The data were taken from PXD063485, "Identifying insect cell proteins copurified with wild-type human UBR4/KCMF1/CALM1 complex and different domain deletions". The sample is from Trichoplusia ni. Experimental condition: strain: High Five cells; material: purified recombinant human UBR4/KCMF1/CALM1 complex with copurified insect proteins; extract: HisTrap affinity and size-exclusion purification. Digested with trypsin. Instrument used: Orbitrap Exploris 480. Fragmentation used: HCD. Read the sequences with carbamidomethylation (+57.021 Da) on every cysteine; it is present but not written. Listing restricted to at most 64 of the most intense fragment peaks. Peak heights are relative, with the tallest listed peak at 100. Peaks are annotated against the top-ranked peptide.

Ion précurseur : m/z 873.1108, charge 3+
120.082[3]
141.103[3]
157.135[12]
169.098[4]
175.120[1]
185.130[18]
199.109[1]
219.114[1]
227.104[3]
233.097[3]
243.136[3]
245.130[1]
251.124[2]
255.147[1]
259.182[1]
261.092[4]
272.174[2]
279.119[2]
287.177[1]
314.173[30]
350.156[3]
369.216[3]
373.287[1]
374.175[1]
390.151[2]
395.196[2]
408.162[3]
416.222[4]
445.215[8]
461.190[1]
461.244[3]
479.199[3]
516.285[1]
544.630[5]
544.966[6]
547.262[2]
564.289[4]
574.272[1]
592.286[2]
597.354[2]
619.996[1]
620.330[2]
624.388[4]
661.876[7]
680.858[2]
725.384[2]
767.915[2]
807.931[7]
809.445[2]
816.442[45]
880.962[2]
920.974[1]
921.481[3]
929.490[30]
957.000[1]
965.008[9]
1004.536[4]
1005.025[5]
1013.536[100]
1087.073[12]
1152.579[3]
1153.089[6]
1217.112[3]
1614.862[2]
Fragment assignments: y1 (175.120), y2 (272.174), y6 (624.388), y10++ (597.354), y11++ (661.876), y13++ (767.915), y14++ (816.442), y15++ (880.962), y16++ (929.490), y17++ (965.008), y18++ (1013.536), y19++ (1087.073), y21++ (1217.112), b2 (185.130), b3 (314.173), b4 (445.215), b5 (592.286), y2-NH3 (255.147), y14-NH3 (1614.862), y14-NH3++ (807.931), y16-NH3++ (920.974), y18-H2O++ (1004.536), y18-NH3++ (1005.025), b5-H2O (574.272), a2 (157.135), a5 (564.289), internal PA-CO (141.103), internal PA (169.098), internal PE-CO (199.109), internal PE (227.104), internal EM-CO (233.097), internal LE (243.136), internal FP (245.130), internal MF-CO (251.124), internal EM (261.092), internal MF (279.119), internal LEM (374.175), internal EMF-H2O (390.151), internal PAPE (395.196), internal EMF (408.162), imm. F (120.082), y16-NH3++ iso1 (921.481)
First choice: ALEMFPAPEPPDEYRHLPALAPR
Posterior probability: 0.99
Other possibilities: -
Mods: none
Monoisotopic mass: 2616.3159 Da
Intensity explained: 86%
Bonds covered: 14 of 22
From protein: E3 ubiquitin-protein ligase (LOC113498820, A0A7E5W2M6)
Protein positions: 262-284
Protein's organism: Trichoplusia ni
Measured neutral mass: 2616.311 Da
Order not shown by the fragments: A1-L2, P11-D12, Y14-L17, P18-A21